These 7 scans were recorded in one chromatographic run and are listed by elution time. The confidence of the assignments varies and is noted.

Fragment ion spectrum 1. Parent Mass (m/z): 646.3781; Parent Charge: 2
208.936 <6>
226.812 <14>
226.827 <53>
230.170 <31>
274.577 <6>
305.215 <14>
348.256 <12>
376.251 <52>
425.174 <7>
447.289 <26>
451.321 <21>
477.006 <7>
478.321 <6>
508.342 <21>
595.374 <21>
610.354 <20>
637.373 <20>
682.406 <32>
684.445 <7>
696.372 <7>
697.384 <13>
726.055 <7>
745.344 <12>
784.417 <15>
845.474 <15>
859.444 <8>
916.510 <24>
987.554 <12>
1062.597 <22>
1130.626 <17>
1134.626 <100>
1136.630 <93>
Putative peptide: [TMTpro]-AAYSSGK[TMTpro] [0.99]
PTMs: a TMTpro tag on the N-terminus and a TMTpro tag on K7 | Measured neutral mass: 1290.742 Da | Residues the ladder does not order: none
Matched peaks: 451.321 is y1, 508.342 is y2, 595.374 is y3, 682.406 is y4, 845.474 is y5, 916.510 is y6, 376.251 is b1, 447.289 is b2, 610.354 is b3, 697.384 is b4, 784.417 is b5, 348.256 is a1, 637.373 is precursor-H2O++, 305.215 is intact tag

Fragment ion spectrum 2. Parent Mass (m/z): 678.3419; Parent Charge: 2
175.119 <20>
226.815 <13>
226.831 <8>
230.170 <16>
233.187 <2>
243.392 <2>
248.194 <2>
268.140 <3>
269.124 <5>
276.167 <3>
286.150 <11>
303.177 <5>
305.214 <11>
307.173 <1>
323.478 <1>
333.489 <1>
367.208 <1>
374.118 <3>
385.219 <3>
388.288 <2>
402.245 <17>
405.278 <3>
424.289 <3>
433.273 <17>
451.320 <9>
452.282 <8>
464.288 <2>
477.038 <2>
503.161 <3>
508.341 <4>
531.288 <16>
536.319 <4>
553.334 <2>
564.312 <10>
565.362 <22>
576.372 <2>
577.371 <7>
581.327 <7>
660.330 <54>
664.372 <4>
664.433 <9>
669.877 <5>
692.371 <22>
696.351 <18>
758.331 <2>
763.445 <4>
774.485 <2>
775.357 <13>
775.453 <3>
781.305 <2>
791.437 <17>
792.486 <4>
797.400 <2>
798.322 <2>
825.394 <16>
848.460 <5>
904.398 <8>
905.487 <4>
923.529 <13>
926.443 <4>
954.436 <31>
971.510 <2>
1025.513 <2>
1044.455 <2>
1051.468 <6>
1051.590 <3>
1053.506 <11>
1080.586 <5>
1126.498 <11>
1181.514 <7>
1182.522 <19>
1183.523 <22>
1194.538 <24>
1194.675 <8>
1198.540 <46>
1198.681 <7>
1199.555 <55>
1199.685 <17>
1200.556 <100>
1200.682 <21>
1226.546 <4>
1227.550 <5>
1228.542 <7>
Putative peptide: [TMTpro]-FQ[Deamidated]DEEVQR [0.99]
PTMs: a TMTpro tag on the N-terminus and deamidation on Q2 | Measured neutral mass: 1354.669 Da | Residues the ladder does not order: none
Matched peaks: 175.119 is y1, 303.177 is y2, 402.245 is y3, 531.288 is y4, 660.330 is y5, 775.357 is y6, 904.398 is y7, 452.282 is b1, 581.327 is b2, 696.351 is b3, 825.394 is b4, 954.436 is b5, 1053.506 is b6, 286.150 is y2-NH3, 385.219 is y3-NH3, 758.331 is y6-NH3, 424.289 is a1, 553.334 is a2, 797.400 is a4, 926.443 is a5, 1025.513 is a6, 374.118 is internal Q[Deamidated]DE, 503.161 is internal Q[Deamidated]DEE, 305.214 is intact tag

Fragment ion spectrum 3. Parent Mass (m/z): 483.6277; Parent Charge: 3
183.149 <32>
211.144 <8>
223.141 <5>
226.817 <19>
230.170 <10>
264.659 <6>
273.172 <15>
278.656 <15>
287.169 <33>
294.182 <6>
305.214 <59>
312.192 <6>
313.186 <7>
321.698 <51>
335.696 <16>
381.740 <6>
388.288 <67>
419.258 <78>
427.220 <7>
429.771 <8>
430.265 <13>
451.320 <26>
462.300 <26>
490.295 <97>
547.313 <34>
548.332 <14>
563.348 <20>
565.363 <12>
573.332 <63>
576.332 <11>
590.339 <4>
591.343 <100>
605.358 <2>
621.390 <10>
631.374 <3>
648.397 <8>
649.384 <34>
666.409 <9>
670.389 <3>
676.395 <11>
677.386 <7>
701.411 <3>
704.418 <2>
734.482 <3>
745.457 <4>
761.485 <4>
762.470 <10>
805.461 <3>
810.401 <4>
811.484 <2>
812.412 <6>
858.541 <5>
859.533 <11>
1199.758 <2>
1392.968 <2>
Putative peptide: [TMTpro]-NATPIT[Dehydrated]NK[TMTpro] [0.20]; alternatively [TMTpro]-NAT[Dehydrated]PITNK[TMTpro] [0.20]
These differ only in where the modification sits.
Measured neutral mass: 1447.861 Da
Matched peaks (first sequence): 451.320 is y1, 565.363 is y2, 648.397 is y3, 761.485 is y4, 858.541 is y5, 429.771 is y5++, 419.258 is b1, 490.295 is b2, 591.343 is b3, 548.332 is y2-NH3, 631.374 is y3-NH3, 573.332 is b3-H2O, 670.389 is b4-H2O, 462.300 is a2, 563.348 is a3, 183.149 is internal PI-CO, 211.144 is internal PI, 294.182 is internal PIT[Dehydrated], 312.192 is internal TPI, 305.214 is intact tag

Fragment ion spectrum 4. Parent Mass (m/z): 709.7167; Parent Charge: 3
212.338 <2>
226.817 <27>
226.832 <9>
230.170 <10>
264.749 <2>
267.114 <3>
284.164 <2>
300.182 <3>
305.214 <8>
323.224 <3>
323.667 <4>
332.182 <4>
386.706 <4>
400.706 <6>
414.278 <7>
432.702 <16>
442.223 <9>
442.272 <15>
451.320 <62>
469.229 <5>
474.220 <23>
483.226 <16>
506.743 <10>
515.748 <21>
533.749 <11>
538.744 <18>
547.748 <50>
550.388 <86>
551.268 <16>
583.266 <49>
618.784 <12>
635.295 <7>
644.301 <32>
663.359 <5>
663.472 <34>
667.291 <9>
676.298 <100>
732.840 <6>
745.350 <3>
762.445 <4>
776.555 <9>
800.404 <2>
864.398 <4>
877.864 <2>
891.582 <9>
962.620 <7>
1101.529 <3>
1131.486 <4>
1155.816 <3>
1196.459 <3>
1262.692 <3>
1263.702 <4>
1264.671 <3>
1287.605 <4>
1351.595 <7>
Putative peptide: [TMTpro]-HM[Oxidation]GW[Dioxidation]TEAADLIVK[TMTpro] [0.90]
PTMs: a TMTpro tag on the N-terminus, oxidation on M2, dioxidation on W4 and a TMTpro tag on K13 | Measured neutral mass: 2126.128 Da | Residues the ladder does not order: M2-G3
Matched peaks: 451.320 is y1, 550.388 is y2, 663.472 is y3, 776.555 is y4, 891.582 is y5, 962.620 is y6, 442.272 is b1, 323.667 is b3++, 864.398 is b4, 432.702 is b4++, 483.226 is b5++, 547.748 is b6++, 583.266 is b7++, 618.784 is b8++, 1351.595 is b9, 676.298 is b9++, 732.840 is b10++, 800.404 is b4-CH4SO, 474.220 is b5-H2O++, 538.744 is b6-H2O++, 1101.529 is b7-CH4SO, 667.291 is b9-H2O++, 414.278 is a1, 305.214 is intact tag

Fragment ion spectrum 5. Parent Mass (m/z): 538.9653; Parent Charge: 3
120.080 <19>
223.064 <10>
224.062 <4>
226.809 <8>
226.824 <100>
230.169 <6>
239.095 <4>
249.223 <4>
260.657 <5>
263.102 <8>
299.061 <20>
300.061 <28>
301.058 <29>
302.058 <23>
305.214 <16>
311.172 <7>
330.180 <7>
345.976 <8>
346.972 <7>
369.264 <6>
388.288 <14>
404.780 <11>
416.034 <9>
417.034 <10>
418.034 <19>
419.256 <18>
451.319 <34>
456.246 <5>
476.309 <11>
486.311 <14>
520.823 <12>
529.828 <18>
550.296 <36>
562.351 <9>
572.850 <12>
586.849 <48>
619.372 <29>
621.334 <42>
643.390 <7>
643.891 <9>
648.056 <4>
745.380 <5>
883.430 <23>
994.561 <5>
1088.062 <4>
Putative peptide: [TMTpro]-NMAFDLGE[Dehydrated]K[TMTpro] [0.90]
PTMs: a TMTpro tag on the N-terminus, dehydration on E8 and a TMTpro tag on K9 | Measured neutral mass: 1613.874 Da | Residues the ladder does not order: F4-D5
Matched peaks: 451.319 is y1, 562.351 is y2, 619.372 is y3, 419.256 is b1, 550.296 is b2, 621.334 is b3, 883.430 is b5, 120.080 is imm(F), 305.214 is intact tag

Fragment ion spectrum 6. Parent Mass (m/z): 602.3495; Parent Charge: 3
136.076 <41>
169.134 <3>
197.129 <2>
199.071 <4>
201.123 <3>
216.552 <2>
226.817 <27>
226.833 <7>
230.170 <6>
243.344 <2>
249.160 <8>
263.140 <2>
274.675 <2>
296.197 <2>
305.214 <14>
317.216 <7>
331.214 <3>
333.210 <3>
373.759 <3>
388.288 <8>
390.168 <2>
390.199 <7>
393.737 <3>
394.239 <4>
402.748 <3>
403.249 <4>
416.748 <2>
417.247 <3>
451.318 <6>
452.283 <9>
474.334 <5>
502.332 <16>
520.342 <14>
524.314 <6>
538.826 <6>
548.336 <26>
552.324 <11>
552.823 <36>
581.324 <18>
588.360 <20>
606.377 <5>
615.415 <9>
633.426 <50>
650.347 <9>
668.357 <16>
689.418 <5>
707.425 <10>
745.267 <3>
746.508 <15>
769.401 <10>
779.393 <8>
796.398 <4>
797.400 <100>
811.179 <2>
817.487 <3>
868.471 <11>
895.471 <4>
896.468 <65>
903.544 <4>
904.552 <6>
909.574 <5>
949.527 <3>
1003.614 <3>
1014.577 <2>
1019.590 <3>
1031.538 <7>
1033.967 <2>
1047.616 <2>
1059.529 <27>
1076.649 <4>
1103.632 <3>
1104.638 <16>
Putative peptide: [TMTpro]-FESEVYILS[Dehydrated]K[TMTpro] [0.90]
PTMs: a TMTpro tag on the N-terminus, dehydration on S9 and a TMTpro tag on K10 | Measured neutral mass: 1804.027 Da | Residues the ladder does not order: none
Matched peaks: 451.318 is y1, 520.342 is y2, 633.426 is y3, 317.216 is y3++, 746.508 is y4, 373.759 is y4++, 909.574 is y5, 452.283 is b1, 581.324 is b2, 668.357 is b3, 797.400 is b4, 896.468 is b5, 1059.529 is b6, 502.332 is y2-H2O, 615.415 is y3-H2O, 650.347 is b3-H2O, 779.393 is b4-H2O, 769.401 is a4, 868.471 is a5, 1031.538 is a6, 263.140 is internal VY, 296.197 is internal ILS[Dehydrated], 136.076 is imm(Y), 305.214 is intact tag

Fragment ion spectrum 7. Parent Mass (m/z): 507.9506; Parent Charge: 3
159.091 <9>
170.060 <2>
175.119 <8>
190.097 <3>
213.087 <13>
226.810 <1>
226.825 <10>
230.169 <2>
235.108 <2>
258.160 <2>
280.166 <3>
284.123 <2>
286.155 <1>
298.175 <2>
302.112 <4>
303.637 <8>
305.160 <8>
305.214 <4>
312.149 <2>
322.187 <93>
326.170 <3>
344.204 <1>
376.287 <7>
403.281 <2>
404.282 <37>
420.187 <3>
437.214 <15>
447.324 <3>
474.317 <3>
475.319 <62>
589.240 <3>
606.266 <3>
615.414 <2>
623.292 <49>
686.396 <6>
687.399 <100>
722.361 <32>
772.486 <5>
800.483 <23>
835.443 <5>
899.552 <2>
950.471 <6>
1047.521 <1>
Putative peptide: [TMTpro]-VAPDIVWDFR [0.99]
PTMs: a TMTpro tag on the N-terminus | Measured neutral mass: 1520.830 Da | Residues the ladder does not order: none
Matched peaks: 175.119 is y1, 322.187 is y2, 437.214 is y3, 623.292 is y4, 312.149 is y4++, 722.361 is y5, 835.443 is y6, 950.471 is y7, 1047.521 is y8, 404.282 is b1, 475.319 is b2, 687.399 is b4, 800.483 is b5, 899.552 is b6, 305.160 is y2-NH3, 420.187 is y3-NH3, 606.266 is y4-NH3, 303.637 is y4-NH3++, 376.287 is a1, 447.324 is a2, 772.486 is a5, 213.087 is internal PD, 258.160 is internal VW-CO, 284.123 is internal APD, 286.155 is internal VW, 302.112 is internal WD, 326.170 is internal PDI, 159.091 is imm(W), 305.214 is intact tag

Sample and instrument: Digestion protease: trypsin. MS used: Orbitrap Fusion Lumos.